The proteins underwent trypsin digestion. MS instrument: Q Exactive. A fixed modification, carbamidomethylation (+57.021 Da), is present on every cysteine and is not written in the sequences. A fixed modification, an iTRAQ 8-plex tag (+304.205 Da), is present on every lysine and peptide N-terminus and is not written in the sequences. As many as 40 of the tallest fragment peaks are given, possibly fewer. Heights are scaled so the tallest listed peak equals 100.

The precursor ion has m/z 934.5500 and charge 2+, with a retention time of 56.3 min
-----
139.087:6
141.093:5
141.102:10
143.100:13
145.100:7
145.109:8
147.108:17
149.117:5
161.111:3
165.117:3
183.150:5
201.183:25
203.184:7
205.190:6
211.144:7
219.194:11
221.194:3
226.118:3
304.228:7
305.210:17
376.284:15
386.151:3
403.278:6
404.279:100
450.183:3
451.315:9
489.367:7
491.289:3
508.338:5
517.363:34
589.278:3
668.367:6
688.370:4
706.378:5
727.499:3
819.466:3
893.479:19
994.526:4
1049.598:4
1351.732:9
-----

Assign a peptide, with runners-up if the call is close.
VIPLFTPQCGK (99%)

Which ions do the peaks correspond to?
183.150 int(IP-28), 211.144 int(IP), 226.118 int(PQ), 305.210 tag ion, 376.284 a1, 404.279 b1, 451.315 y1, 489.367 a2, 508.338 y2, 517.363 b2, 668.367 y3, 727.499 b4, 893.479 y5, 994.526 y6, 1351.732 y9

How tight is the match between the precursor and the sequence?
The error is +0.2 ppm, given a calculated m/z of 934.5498.

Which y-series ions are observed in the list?
y1, y2, y3, y5, y6 and y9.

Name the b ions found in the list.
b1, b2 and b4.

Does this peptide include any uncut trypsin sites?
No missed cleavages.